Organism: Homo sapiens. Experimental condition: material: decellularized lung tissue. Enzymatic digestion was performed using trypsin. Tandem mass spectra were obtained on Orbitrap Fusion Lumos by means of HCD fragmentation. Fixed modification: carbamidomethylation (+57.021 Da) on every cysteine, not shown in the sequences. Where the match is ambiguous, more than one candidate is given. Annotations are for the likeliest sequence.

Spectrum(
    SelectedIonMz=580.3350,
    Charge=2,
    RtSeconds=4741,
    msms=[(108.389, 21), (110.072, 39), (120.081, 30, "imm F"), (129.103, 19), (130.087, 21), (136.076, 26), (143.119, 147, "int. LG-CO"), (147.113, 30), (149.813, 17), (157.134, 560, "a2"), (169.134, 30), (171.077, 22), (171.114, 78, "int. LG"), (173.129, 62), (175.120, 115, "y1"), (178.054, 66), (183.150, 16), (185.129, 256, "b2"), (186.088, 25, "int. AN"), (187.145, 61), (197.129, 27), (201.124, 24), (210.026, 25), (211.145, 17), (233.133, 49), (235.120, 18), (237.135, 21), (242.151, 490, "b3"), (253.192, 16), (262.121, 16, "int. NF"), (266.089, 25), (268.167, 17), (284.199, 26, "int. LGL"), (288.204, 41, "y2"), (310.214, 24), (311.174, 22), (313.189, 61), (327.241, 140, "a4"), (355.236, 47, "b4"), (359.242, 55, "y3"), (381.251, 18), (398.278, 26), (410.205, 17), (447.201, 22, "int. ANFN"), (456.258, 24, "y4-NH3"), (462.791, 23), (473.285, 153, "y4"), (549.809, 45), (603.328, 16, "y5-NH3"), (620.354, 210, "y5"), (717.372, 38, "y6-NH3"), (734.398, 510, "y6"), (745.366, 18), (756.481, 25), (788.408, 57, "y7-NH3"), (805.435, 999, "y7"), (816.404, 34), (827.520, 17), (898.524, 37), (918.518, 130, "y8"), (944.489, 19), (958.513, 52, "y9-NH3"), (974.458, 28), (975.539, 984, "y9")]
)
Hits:
  ALGLANFNAIR (high)
Formula: C52H86N16O14
Theoretical neutral mass: 1158.6509 Da
Mass error: +3.9 ppm
Explained intensity: 83%
Cleavages seen: 9 of 10
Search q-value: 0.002
Termini: one end was not made by the enzyme